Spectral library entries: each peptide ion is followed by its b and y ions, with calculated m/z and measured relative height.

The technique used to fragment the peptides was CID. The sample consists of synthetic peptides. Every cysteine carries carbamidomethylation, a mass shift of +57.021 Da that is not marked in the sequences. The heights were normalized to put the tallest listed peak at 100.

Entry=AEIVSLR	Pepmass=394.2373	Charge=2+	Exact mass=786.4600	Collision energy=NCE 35
m/e, INTENSITY (%), ion
587.388, 100, y5
474.303, 65, y4
201.087, 64, b2
375.235, 48, y3
314.171, 31, b3
294.197, 16, y5++
413.239, 16, b4
175.119, 8, y1
288.203, 5, y2
358.719, 4, y6++
500.271, 4, b5
613.356, 4, b6
END

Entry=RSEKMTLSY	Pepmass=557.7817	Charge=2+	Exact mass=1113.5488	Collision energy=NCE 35
m/e, INTENSITY (%), ion
846.450, 100, b7
269.113, 68, y2
467.245, 66, b8++
632.318, 46, b5
501.278, 39, b4
423.729, 37, b7++
733.366, 34, b6
373.183, 31, b3
614.285, 29, y5
182.081, 22, y1
436.215, 17, y7++
483.245, 12, y4
933.482, 12, b8
251.143, 10, b4++
742.380, 8, y6
367.187, 7, b6++
244.140, 5, b2
316.663, 5, b5++
382.197, 5, y3
958.455, 3, y8
END

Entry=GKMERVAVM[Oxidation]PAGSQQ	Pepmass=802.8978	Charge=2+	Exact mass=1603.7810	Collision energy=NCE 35
m/e, INTENSITY (%), ion
1018.517, 100, b9
587.278, 76, y6
871.482, 66, b8
729.863, 49, b14++
734.314, 31, y7
772.413, 20, b7
1186.607, 16, b11
701.376, 11, b6
602.308, 6, b5
833.382, 6, y8
1243.629, 6, b12
904.419, 5, y9
1330.661, 5, b13
419.188, 4, y4
593.807, 4, b11++
665.834, 4, b13++
1159.589, 4, y11
490.226, 2, y5
622.318, 2, b12++
710.340, 2, y13++
1003.488, 2, y10
1288.631, 2, y12
1419.672, 2, y13
362.167, 1, y3
446.207, 1, b4
1115.570, 1, b10
END

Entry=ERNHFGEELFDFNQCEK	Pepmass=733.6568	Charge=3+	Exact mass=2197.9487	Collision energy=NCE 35
m/e, INTENSITY (%), ion
556.760, 100, b9++
544.229, 94, y8++
687.807, 94, b11++
1087.451, 81, y8
940.383, 73, y7
630.294, 67, b10++
500.218, 62, b8++
825.356, 58, y6
678.288, 52, y5
436.186, 35, y3
761.341, 29, b12++
537.253, 27, b4
684.321, 23, b5
435.696, 21, b7++
882.392, 21, b14++
1026.929, 19, b16++
818.363, 17, b13++
1200.535, 17, y9
342.664, 15, b5++
999.428, 15, b8
1112.512, 15, b9
564.245, 10, y4
962.408, 10, b15++
400.194, 8, b3
870.385, 8, b7
957.410, 8, y15++
758.325, 6, y12++
831.859, 6, y13++
1329.578, 6, y10
276.155, 4, y2
371.175, 4, b6++
413.182, 4, y6++
600.771, 4, y9++
665.293, 4, y10++
741.343, 4, b6
1515.642, 4, y12
286.151, 2, b2
470.695, 2, y7++
900.388, 2, y14++
END

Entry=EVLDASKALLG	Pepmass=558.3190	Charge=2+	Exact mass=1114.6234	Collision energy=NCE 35
m/e, INTENSITY (%), ion
520.803, 100, b10++
927.515, 71, b9
615.298, 36, b6
887.520, 33, y9
774.436, 31, y8
588.372, 29, y6
189.123, 25, y2
464.261, 24, b9++
659.409, 21, y7
229.118, 18, b2
501.340, 17, y5
444.263, 14, y9++
528.266, 14, b5
342.202, 7, b3
457.229, 7, b4
743.393, 7, b7
814.430, 6, b8
373.245, 3, y4
407.719, 3, b8++
302.207, 2, y3
END

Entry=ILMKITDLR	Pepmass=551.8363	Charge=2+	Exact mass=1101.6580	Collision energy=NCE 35
m/e, INTENSITY (%), ion
288.203, 100, y2
815.470, 99, b7
617.362, 18, y5
438.752, 17, y7++
876.497, 13, y7
745.457, 11, y6
504.278, 9, y4
599.395, 9, b5
495.294, 8, y8++
227.175, 5, b2
175.119, 4, y1
373.232, 4, y6++
486.311, 4, b4
358.216, 2, b3
700.443, 2, b6
403.230, 1, y3
928.554, 1, b8
END

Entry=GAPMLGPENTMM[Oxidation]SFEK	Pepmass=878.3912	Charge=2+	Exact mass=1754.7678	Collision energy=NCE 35
m/e, INTENSITY (%), ion
814.362, 100, y14++
1286.539, 68, y11
1229.518, 39, y10
470.243, 14, b5
527.265, 13, b6
700.315, 12, y12++
1399.623, 11, y12
510.256, 4, y4
788.332, 4, y6
889.379, 4, y7
1003.422, 4, y8
357.159, 3, b4
657.291, 3, y5
867.403, 3, b9
1246.526, 3, b12
1609.670, 3, b15
615.263, 2, y10++
753.360, 2, b8
968.451, 2, b10
1480.627, 2, b14
643.773, 1, y11++
849.880, 1, y15++
1099.491, 1, b11
1530.664, 1, y13
END